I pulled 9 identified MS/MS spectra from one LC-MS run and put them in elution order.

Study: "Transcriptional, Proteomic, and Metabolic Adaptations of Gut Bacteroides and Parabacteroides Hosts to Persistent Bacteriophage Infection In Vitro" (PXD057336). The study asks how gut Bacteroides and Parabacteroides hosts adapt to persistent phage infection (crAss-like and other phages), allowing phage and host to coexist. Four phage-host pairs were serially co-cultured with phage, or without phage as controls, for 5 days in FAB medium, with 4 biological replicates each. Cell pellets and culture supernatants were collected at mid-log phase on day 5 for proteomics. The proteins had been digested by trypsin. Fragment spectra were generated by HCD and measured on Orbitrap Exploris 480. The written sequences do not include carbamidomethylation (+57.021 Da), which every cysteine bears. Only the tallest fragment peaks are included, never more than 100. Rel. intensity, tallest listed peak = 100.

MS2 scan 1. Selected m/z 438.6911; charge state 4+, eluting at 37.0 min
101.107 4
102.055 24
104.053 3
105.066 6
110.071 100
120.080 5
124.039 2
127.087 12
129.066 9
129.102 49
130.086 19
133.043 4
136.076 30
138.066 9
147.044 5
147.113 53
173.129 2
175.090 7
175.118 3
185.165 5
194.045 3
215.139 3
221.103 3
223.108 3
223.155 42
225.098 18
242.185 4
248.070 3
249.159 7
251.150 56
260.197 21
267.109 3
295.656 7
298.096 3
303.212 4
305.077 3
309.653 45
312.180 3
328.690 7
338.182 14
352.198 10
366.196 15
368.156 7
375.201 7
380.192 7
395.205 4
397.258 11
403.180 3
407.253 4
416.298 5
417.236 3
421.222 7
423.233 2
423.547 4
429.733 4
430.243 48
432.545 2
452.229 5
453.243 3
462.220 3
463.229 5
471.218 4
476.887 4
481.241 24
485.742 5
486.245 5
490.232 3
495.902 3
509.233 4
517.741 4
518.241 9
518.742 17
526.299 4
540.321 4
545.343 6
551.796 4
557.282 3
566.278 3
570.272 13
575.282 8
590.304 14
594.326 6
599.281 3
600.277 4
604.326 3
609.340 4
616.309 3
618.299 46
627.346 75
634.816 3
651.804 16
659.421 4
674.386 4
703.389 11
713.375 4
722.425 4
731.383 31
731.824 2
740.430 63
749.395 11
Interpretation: EYCHEENDEELRK at M+1, probability 0.85
Observed mass: 1750.735 Da (M+1 peak)
Residues whose order the peaks leave open: E1-E6
Ions assigned: 101.107 = immonium K; 102.055 = a1; 110.071 = immonium H; 129.102 = y1-H2O; 130.086 = y1-NH3; 133.043 = immonium C(cam); 136.076 = immonium Y; 147.113 = y1; 303.212 = y2; 328.690 = y5-H2O^2; 395.205 = y6^2; 416.298 = y3; 452.229 = y7^2; 545.343 = y4; 674.386 = y5

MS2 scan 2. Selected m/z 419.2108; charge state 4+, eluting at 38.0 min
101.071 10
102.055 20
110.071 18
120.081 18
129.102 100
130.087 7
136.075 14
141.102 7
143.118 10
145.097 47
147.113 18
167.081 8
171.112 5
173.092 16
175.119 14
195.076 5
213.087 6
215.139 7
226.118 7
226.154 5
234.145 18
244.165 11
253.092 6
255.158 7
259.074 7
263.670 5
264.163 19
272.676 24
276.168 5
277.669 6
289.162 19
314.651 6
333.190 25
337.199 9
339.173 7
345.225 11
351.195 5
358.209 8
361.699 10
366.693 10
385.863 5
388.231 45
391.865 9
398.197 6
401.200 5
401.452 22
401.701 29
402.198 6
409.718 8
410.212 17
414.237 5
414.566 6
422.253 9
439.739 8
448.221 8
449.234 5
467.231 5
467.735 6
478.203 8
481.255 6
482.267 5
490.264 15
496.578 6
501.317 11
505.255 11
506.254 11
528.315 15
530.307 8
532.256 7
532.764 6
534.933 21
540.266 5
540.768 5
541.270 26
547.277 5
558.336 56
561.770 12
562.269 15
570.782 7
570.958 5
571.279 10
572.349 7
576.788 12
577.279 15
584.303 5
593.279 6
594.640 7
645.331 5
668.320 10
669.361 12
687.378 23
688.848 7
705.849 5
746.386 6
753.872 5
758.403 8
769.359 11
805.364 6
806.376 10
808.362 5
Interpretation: APEDVVKEETKDEGK, probability 0.90
Precursor error: -0.9 ppm
Observed mass: 1672.814 Da
Residues whose order the peaks leave open: P2-E3, D4-E8, T10-G14
Ions assigned: 102.055 = immonium E; 129.102 = y1-H2O; 130.087 = y1-NH3; 141.102 = a2; 147.113 = y1; 339.173 = y6^2; 401.452 = y14^4; 401.701 = y14^4 13C; 534.933 = y14^3; 540.768 = b10-H2O^2; 688.848 = y12^2; 806.376 = y7

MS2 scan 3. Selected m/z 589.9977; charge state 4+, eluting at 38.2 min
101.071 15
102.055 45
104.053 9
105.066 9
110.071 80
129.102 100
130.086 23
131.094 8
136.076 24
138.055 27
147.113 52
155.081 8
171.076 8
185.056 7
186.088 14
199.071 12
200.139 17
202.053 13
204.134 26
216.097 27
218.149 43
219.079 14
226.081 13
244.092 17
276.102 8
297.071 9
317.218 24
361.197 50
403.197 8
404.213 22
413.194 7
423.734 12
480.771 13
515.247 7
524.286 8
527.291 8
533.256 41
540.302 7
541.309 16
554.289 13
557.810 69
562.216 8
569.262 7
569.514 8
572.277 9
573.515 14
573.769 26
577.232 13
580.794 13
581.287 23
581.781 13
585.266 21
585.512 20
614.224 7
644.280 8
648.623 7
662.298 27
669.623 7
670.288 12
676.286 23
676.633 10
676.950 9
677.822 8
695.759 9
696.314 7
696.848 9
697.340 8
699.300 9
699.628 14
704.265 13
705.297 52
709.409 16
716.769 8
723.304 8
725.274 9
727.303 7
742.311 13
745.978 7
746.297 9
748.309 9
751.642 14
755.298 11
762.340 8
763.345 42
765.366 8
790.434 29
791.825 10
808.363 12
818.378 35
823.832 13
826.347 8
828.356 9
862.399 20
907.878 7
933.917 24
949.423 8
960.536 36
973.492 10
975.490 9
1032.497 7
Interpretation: NESCGGHFREEYQTEEGEAK, probability 0.99
Precursor error: -1.9 ppm
Observed mass: 2355.962 Da
Residues whose order the peaks leave open: G5-H7, F8-Q13, G17-E18
Ions assigned: 101.071 = immonium Q; 102.055 = immonium E; 110.071 = immonium H; 129.102 = y1-H2O; 130.086 = y1-NH3; 136.076 = immonium Y; 147.113 = y1; 200.139 = y2-H2O; 216.097 = a2; 218.149 = y2; 226.081 = b2-H2O; 244.092 = b2; 404.213 = y4; 515.247 = y5-H2O; 533.256 = y5; 662.298 = y6; 676.286 = y17^3; 705.297 = y18^3; 725.274 = b12-NH3^2; 748.309 = y19^3; 763.345 = y7; 808.363 = y13^2; 933.917 = y16^2
Probably co-isolated: AM(+15.99)GITKEDIGK, charge 2, m/z 589.81; its peaks: 204.134 = y2; 219.079 = b2; 276.102 = b3; 317.218 = y3; 790.434 = y7; 862.399 = b8; 960.536 = y9; 1032.497 = b10

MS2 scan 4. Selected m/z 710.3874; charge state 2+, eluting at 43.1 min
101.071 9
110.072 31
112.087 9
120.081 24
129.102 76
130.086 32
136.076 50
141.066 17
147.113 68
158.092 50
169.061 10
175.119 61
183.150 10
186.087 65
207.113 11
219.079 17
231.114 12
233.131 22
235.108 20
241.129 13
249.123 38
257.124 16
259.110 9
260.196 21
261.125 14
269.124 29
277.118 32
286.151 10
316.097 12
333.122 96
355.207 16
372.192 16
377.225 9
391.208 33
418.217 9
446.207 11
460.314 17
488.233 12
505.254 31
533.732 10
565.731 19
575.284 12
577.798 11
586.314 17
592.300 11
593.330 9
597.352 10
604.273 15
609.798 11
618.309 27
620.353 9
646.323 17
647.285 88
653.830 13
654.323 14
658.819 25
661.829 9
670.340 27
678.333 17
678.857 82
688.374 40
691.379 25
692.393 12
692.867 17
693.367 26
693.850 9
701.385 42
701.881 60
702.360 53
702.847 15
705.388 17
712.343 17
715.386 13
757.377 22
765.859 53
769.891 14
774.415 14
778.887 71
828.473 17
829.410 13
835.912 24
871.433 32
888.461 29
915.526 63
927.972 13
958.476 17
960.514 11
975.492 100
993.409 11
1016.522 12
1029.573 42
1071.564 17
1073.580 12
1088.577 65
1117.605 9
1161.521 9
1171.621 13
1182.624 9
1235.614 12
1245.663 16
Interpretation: YARNPILTSTQR, probability 0.99
Precursor error: -1.9 ppm
Observed mass: 1418.760 Da
Residues whose order the peaks leave open: Y1-A2, P5-I6, T8-T10
Ions assigned: 101.071 = immonium Q; 112.087 = immonium R-NH3; 136.076 = immonium Y; 158.092 = y1-NH3; 175.119 = y1; 207.113 = a2; 235.108 = b2; 286.151 = y2-NH3; 391.208 = b3; 488.233 = b4-NH3; 505.254 = b4; 575.284 = y5-NH3; 592.300 = y5; 593.330 = y10^2; 620.353 = y11-NH3^2; 688.374 = y6-NH3; 701.385 = parent-H2O^2; 701.881 = parent-NH3^2; 705.388 = y6; 715.386 = b6; 828.473 = b7; 915.526 = y8; 1029.573 = y9; 1117.605 = b10; 1245.663 = b11

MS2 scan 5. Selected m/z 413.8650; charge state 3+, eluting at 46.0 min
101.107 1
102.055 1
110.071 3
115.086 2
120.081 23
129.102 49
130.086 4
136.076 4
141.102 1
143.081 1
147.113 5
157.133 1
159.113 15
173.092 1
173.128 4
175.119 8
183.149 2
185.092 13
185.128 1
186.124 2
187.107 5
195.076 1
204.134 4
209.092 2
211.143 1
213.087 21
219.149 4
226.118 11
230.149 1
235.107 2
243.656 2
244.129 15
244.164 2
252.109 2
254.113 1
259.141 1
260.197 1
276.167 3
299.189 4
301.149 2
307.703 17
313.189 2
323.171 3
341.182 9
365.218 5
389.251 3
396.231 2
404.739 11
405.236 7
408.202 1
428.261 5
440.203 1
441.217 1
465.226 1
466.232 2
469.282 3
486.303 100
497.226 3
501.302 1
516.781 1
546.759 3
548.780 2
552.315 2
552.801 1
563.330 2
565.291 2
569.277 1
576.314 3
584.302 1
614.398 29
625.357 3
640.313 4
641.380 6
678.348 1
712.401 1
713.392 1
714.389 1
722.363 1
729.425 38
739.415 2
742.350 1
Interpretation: FVNHLM(+15.99)YDGK, probability 0.90
Precursor error: -1.8 ppm
Observed mass: 1238.573 Da
Residues whose order the peaks leave open: L5-D8
Ions assigned: 101.107 = immonium K; 110.071 = immonium H; 120.081 = immonium F; 129.102 = y1-H2O; 130.086 = y1-NH3; 136.076 = immonium Y; 147.113 = y1; 186.124 = y2-H2O; 187.107 = y2-NH3; 204.134 = y2; 219.149 = a2; 301.149 = y3-H2O; 408.202 = y7-CH4SO^2; 440.203 = y7^2; 465.226 = y8-CH4SO^2; 497.226 = y8^2; 546.759 = y9^2; 678.348 = y6-CH4SO; 742.350 = y6

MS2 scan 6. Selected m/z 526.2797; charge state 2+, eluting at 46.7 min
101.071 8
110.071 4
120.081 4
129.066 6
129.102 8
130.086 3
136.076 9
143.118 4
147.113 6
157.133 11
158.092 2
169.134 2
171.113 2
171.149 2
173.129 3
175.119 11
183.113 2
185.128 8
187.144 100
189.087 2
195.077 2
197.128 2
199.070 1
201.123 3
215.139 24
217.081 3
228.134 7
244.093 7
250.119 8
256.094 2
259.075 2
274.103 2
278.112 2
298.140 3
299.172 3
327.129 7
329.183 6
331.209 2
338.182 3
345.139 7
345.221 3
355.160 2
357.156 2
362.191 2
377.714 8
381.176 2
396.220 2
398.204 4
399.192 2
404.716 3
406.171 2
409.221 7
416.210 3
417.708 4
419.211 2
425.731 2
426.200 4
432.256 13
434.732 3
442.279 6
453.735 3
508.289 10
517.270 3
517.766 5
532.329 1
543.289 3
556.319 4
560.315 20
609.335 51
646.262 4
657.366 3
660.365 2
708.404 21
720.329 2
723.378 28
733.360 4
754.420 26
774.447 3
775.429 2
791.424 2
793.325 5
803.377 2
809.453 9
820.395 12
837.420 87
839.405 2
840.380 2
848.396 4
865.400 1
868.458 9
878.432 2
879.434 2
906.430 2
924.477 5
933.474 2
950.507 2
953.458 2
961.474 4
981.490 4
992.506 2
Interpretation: TLNYQSGLR, probability 0.99
Precursor error: -0.9 ppm
Observed mass: 1050.545 Da
Residues whose order the peaks leave open: G7-L8
Ions assigned: 101.071 = immonium Q; 136.076 = immonium Y; 143.118 = GL-CO internal; 158.092 = y1-NH3; 171.113 = GL internal; 175.119 = y1; 187.144 = a2; 197.128 = b2-H2O; 215.139 = b2; 228.134 = LN internal; 250.119 = NY-CO internal; 278.112 = NY internal; 329.183 = b3; 345.221 = y3; 362.191 = y6^2; 406.171 = NYQ internal; 419.211 = y7^2; 432.256 = y4; 517.270 = parent-H2O^2; 517.766 = parent-NH3^2; 543.289 = y5-NH3; 560.315 = y5; 723.378 = y6; 820.395 = y7-NH3; 837.420 = y7; 933.474 = y8-NH3; 950.507 = y8
Probably co-isolated: AGDTVTVAYR, charge 2, m/z 526.77; its peaks: 129.066 = b2; 244.093 = b3; 338.182 = y2; 345.139 = b4; 409.221 = y3; 508.289 = y4; 609.335 = y5; 708.404 = y6; 809.453 = y7; 924.477 = y8

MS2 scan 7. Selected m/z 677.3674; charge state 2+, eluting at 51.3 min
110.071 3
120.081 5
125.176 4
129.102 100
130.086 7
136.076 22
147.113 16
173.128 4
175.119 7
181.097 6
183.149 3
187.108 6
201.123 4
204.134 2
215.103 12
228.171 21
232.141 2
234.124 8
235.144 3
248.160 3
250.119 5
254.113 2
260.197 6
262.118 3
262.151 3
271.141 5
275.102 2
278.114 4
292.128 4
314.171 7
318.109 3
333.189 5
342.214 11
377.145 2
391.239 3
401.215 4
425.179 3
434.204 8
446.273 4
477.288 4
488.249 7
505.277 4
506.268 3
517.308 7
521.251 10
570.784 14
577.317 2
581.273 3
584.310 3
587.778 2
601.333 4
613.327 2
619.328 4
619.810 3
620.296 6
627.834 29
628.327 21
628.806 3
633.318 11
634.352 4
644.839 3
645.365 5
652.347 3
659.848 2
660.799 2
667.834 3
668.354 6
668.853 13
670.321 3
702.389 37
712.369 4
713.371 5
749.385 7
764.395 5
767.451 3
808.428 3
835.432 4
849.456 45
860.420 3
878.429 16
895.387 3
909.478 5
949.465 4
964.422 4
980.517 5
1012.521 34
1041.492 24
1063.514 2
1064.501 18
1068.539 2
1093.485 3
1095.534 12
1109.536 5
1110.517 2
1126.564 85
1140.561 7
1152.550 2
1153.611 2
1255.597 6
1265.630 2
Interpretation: VKNYFGQALASR, probability 0.99
Precursor error: +0.1 ppm
Observed mass: 1352.720 Da
Residues whose order the peaks leave open: none
Ions assigned: 120.081 = immonium F; 136.076 = immonium Y; 175.119 = y1; 228.171 = b2; 250.119 = NY-CO internal; 262.151 = y2; 278.114 = NY internal; 333.189 = y3; 342.214 = b3; 425.179 = NYF internal; 446.273 = y4; 488.249 = b4-NH3; 505.277 = b4; 517.308 = y5; 627.834 = y11^2; 645.365 = y6; 652.347 = b5; 668.853 = parent-NH3^2; 702.389 = y7; 849.456 = y8; 1012.521 = y9; 1109.536 = y10-NH3; 1126.564 = y10
Probably co-isolated: VDVYEDKDMLK, charge 2, m/z 677.83; its peaks: 147.113 = y1; 215.103 = b2; 260.197 = y2; 314.171 = b3; 391.239 = y3; 506.268 = y4; 749.385 = y6; 878.429 = y7; 964.422 = b8; 1041.492 = y8; 1140.561 = y9

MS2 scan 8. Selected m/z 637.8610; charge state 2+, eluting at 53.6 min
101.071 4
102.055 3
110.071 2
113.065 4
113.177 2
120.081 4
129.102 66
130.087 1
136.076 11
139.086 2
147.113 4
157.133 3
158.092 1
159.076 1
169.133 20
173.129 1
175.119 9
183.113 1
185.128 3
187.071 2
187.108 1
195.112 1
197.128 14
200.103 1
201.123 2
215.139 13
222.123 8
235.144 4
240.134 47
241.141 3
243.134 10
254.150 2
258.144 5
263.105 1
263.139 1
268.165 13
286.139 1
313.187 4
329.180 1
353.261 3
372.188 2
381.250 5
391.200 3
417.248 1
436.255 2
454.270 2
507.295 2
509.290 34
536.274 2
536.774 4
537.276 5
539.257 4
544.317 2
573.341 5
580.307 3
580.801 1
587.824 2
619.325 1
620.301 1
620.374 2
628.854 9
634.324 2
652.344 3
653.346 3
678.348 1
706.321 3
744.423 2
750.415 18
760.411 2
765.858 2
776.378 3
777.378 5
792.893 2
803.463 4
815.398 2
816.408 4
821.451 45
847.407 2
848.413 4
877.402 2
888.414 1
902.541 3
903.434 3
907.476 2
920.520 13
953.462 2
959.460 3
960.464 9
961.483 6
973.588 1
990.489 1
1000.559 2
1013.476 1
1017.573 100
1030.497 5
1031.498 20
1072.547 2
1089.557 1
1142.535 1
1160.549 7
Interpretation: EKPVAIGYLER, probability 0.99
Precursor error: +3.5 ppm
Observed mass: 1273.707 Da
Residues whose order the peaks leave open: I6-G7, L9-E10
Ions assigned: 102.055 = a1; 136.076 = immonium Y; 157.133 = AI-CO internal; 158.092 = y1-NH3; 169.133 = PV-CO internal; 175.119 = y1; 185.128 = AI internal; 197.128 = PV internal; 240.134 = b2-H2O; 254.150 = b5-H2O^2; 258.144 = b2; 268.165 = PVA internal; 381.250 = PVAI internal; 417.248 = y3; 436.255 = b4-H2O; 454.270 = b4; 507.295 = b5-H2O; 509.290 = y9^2; 573.341 = y10^2; 580.307 = y4; 619.325 = y5-H2O; 620.301 = y5-NH3; 620.374 = b6-H2O; 628.854 = parent-H2O^2; 750.415 = y6; 821.451 = y7; 920.520 = y8; 1017.573 = y9
Probably co-isolated: IEAGSYIYNSR, charge 2, m/z 636.81; its peaks: 243.134 = b2; 539.257 = y4; 652.344 = y5; 959.460 = y8; 1030.497 = y9

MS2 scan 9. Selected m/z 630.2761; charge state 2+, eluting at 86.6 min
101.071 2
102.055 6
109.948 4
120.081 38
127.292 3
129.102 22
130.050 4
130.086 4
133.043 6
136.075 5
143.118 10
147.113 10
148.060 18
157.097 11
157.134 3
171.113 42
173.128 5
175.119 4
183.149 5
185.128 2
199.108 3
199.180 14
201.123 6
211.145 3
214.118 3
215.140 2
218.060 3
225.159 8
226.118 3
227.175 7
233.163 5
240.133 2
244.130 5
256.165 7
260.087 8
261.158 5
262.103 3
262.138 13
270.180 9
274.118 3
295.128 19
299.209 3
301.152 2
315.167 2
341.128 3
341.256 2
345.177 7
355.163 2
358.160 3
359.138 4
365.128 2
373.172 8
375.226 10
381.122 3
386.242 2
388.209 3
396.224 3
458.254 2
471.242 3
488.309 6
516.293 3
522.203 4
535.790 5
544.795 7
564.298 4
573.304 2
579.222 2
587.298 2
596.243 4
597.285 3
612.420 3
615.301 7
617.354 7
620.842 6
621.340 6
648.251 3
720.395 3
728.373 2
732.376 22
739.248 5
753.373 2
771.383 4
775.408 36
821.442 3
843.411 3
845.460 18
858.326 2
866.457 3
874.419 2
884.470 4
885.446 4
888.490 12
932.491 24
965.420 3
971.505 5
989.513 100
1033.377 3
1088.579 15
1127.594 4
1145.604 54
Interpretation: LLPTCYGCFE, probability 0.90
Precursor error: +1.1 ppm
Observed mass: 1258.538 Da
Residues whose order the peaks leave open: P3-C8
Ions assigned: 102.055 = immonium E; 120.081 = immonium F; 130.050 = y1-H2O; 133.043 = immonium C(cam); 136.075 = immonium Y; 148.060 = y1; 199.180 = a2; 227.175 = b2; 295.128 = y2; 965.420 = b8; 1033.377 = y8
Probably co-isolated: IGVGSLDELIDK, charge 2, m/z 629.85; its peaks: 147.113 = y1; 171.113 = b2; 262.138 = y2; 270.180 = b3; 375.226 = y3; 488.309 = y4; 617.354 = y5; 732.376 = y6; 771.383 = b8; 845.460 = y7; 884.470 = b9; 932.491 = y8; 989.513 = y9; 1088.579 = y10; 1145.604 = y11